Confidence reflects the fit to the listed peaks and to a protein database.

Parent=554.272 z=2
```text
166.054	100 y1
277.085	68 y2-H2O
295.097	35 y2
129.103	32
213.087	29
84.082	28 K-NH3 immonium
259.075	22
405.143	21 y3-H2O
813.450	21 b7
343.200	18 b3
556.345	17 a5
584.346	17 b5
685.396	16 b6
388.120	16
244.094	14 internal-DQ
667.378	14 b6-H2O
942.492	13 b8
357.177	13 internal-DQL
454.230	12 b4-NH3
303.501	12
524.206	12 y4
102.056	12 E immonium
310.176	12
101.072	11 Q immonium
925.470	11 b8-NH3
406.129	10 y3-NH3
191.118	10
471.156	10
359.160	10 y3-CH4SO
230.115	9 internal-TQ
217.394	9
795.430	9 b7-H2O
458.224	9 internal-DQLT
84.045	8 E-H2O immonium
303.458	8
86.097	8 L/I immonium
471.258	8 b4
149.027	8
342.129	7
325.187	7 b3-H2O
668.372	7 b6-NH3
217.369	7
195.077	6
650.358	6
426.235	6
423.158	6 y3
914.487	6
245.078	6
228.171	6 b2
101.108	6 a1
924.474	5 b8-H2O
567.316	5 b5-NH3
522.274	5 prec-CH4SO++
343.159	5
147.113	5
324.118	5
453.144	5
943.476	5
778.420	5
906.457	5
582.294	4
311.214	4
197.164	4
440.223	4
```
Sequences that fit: {"KVDQLTQEM(+15.99)": 0.99}
PTMs: oxidation on M9; Elemental formula: C45H78N12O18S; Calculated mass: 1106.5278 Da; Intensity explained: 68%; Bond coverage: 7 of 8; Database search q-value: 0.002; Peptide ends: one end was not made by the enzyme; Order taken from the database: K1-V2

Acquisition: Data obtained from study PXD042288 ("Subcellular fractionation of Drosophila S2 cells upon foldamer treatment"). Source species: Drosophila melanogaster. Sample details: material: cultured cells; medium: Schneider's Drosophila medium; time: 48 h. Proteins were cut into peptides with trypsin. Instrument: Q Exactive HF, HCD.